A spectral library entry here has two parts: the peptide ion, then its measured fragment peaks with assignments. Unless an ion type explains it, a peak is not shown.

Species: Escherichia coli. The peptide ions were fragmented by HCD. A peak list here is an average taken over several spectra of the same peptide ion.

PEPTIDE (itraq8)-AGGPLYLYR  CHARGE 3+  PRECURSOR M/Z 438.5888
    136.077: 100 "immonium Y"
    158.094: 10 "y1-NH3"
    175.120: 57 "y1"
    305.212: 30 "cleaved tag"
    321.158: 19 "y2-NH3"
    338.184: 22 "y2"
    376.250: 40 "b1"
    433.270: 64 "b2"
    451.274: 10 "y3"
    490.294: 77 "b3"
    614.334: 42 "y4"
    727.414: 19 "y5"
How sure: 99%

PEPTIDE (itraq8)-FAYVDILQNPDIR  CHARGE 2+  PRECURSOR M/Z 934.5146
    101.072: 4 "immonium Q"
    136.077: 9 "immonium Y"
    158.094: 4 "y1-NH3"
    175.120: 29 "y1"
    212.105: 4 "internal NP"
    213.089: 6 "internal PD"
    271.178: 5 "y2-NH3"
    288.205: 100 "y2"
    305.211: 11 "cleaved tag"
    424.287: 12 "a1"
    452.282: 37 "b1"
    483.261: 7 "y4-NH3"
    495.324: 4 "a2"
    500.287: 8 "y4"
    523.320: 19 "b2"
    597.302: 4 "y5-NH3"
    614.331: 5 "y5"
    658.389: 6 "a3"
    686.385: 12 "b3"
    742.392: 4 "y6"
    785.454: 5 "b4"
    855.474: 6 "y7"
    900.482: 16 "b5"
    968.561: 20 "y8"
    1013.563: 7 "b6"
    1083.590: 9 "y9"
    1126.653: 4 "b7"
    1182.656: 8 "y10"
    1345.726: 11 "y11"
    1416.762: 17 "y12"
How sure: 99%

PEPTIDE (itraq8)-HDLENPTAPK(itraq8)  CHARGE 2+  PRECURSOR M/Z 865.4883
    110.072: 21 "immonium H"
    305.211: 26 "cleaved tag"
    414.277: 22 "a1"
    442.271: 44 "b1"
    451.318: 48 "y1"
    457.237: 6 "b5++"
    548.372: 100 "y2"
    557.300: 65 "b2"
    619.405: 17 "y3"
    670.380: 17 "b3"
    799.422: 31 "b4"
    817.508: 24 "y5"
    856.981: 4 "prec-NH3++"
    913.470: 41 "b5"
    1182.596: 18 "b8"
How sure: 99%

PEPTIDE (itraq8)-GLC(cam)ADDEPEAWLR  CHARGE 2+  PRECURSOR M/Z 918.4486
    133.044: 11 "immonium C(cam)"
    158.094: 13 "y1-NH3"
    159.093: 50 "immonium W"
    175.120: 100 "y1"
    271.179: 10 "y2-NH3"
    288.205: 14 "y2"
    298.143: 14 "internal PEA"
    305.212: 26 "cleaved tag"
    362.234: 56 "b1"
    447.321: 23 "a2"
    474.286: 8 "y3"
    475.321: 23 "b2"
    545.323: 25 "y4"
    635.351: 13 "b3"
    771.422: 44 "y6"
    821.410: 10 "b5"
    900.465: 40 "y7"
    936.443: 22 "b6"
    1015.490: 20 "y8"
    1065.483: 19 "b7"
    1361.587: 11 "y11"
    1362.598: 20 "b10"
How sure: 99%